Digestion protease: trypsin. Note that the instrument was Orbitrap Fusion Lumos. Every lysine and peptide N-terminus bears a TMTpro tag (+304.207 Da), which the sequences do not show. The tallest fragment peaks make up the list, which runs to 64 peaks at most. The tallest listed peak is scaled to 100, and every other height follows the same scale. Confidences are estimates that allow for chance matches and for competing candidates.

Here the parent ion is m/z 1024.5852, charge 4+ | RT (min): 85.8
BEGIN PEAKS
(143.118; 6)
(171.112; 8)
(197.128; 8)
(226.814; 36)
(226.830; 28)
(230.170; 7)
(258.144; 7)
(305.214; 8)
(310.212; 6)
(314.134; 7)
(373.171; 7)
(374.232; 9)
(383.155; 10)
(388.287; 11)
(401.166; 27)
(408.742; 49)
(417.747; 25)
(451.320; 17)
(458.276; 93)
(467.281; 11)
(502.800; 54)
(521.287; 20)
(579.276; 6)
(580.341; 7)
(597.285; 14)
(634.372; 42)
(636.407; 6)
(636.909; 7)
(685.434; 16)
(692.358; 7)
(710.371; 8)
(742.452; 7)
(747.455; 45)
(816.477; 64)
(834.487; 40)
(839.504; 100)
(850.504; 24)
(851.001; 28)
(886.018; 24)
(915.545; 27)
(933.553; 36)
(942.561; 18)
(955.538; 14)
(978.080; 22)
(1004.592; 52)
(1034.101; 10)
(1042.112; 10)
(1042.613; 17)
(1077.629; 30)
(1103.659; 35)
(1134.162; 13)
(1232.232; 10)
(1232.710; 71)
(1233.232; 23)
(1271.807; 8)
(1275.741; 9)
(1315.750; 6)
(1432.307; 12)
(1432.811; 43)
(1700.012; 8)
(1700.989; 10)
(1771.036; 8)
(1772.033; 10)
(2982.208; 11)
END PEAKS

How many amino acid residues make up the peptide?
A total of 31 residues.

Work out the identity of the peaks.
y1+ +K (451.320) | y3+ +PH (685.434) | y4+ +G (742.452) | y5+ +P (839.504) | y6+ +K (1271.807) | y6++ (636.407) | y10+ (1700.012) | y10++ (850.504) | y11+ +A (1771.036) | y11++ (886.018) | y12++ +L (942.561) | y13++ +A (978.080) | y14++ +Q (1042.112) | y15++ +A (1077.629) | y16++ +I (1134.162) | y18++ +PV (1232.232) | y19++ +S (1275.741) | y22++ +PTD (1432.307) | b2+ +TD (521.287) | b3+ +L (634.372) | b4+ +I (747.455) | b5+ +S (834.487) | b6+ +V (933.553) | b7+ +A (1004.592) | b8+ +V (1103.659) | b9+ +E (1232.710) | b5-H2O+ (816.477) | b6-H2O+ (915.545) | VA-CO internal (143.118) | VA internal (171.112) | PV internal (197.128) | SVA internal (258.144) | PVI internal (310.212) | PTD internal (314.134) | PTDS internal (401.166) | PVIAQA internal (580.341) | PTDSPV internal (597.285) | intact tag (305.214) | y6++ isotope (636.909) | y10++ isotope (851.001) | y14++ isotope (1042.613) | y11+ isotope (1772.033)

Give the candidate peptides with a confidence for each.
TDLISVAVEPTDSPVIAQALAGEEIKPGPHK (confident, 99%)

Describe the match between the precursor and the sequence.
The m/z should be 1024.5844 in theory, so the error is +0.8 ppm.

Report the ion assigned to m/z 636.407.
m/z: 636.407 | Ion: y6++ | Description: the last 6 residues (KPGPHK), charge 2+

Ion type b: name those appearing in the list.
b2, b3, b4, b5, b6, b7, b8 and b9.

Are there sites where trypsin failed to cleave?
None present.